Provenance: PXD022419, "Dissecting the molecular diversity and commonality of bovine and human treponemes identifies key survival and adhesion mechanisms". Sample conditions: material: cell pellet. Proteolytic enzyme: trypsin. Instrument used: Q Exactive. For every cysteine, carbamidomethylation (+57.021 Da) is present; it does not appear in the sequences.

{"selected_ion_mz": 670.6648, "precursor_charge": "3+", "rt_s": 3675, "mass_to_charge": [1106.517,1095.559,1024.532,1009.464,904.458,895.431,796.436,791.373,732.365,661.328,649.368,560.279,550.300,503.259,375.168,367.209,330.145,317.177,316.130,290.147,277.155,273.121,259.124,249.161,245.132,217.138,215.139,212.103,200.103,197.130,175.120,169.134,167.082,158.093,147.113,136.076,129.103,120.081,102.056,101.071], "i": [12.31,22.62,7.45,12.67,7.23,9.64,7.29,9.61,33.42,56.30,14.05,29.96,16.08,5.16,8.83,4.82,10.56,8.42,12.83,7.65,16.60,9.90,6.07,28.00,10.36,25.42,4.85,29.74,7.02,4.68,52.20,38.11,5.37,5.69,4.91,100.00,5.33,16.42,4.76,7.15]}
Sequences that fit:
1) YLAQWELPNYATGNVDR, probability 99%
Chemical formula: C91H132N24O28
Precursor mass error: +4.1 ppm
Backbone bonds with an ion: 11 of 16
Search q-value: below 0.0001
From protein: Uncharacterized protein (HMPREF9195_01868, A0AA87NLK1)
Location: 134-150
What each peak is: 101.07 is immonium Q; 102.06 is immonium E; 136.08 is immonium Y; 158.09 is y1-NH3; 175.12 is y1; 200.10 is internal AQ; 212.10 is internal PN; 249.16 is a2; 273.12 is y2-NH3; 277.16 is b2; 290.15 is y2; 316.13 is internal WE; 375.17 is internal PNY; 503.26 is y4; 560.28 is y5; 661.33 is y6; 732.37 is y7; 791.37 is b6; 895.43 is y8; 904.46 is b7; 1009.46 is y9; 1106.52 is y10
Further peaks fit a co-eluting peptide: LMANNFVFLDR [z=2] - 245.13 is b2; 550.30 is y4; 649.37 is y5; 796.44 is y6; 1095.56 is y9